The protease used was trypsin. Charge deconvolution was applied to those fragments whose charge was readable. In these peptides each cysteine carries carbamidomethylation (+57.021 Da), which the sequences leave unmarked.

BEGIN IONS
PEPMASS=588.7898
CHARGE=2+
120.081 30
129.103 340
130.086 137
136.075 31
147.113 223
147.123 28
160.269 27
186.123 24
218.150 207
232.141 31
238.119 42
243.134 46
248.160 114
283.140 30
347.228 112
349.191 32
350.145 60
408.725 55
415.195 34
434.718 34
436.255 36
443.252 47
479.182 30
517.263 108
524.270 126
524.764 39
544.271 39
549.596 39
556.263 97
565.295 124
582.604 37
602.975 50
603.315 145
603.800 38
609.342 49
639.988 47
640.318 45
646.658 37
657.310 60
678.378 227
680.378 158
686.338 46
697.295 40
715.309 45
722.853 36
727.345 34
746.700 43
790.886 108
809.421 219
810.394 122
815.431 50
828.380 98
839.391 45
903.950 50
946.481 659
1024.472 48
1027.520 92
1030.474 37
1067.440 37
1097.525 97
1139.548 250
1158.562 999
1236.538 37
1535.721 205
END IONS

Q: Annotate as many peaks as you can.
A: y1 147.113, y2 218.150, y3 349.191, y5 609.342, y6 680.378, y7 809.421, y8 946.481, y9++ 524.270, b6 715.309, b7 828.380, b9 1030.474, y1-H2O 129.103, y1-NH3 130.086, b3-H2O 350.145, b4-H2O 479.182, b6-H2O 697.295, imm. F 120.081

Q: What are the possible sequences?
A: ETHEAFLMAK
Confidence: 99%

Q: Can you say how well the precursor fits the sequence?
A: theoretical_mz=588.7895; error=+0.5 ppm.

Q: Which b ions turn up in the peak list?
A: b6, b7 and b9.

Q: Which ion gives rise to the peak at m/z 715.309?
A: m/z 715.309 corresponds to b6, i.e. the first 6 residues (ETHEAF), charge 1+.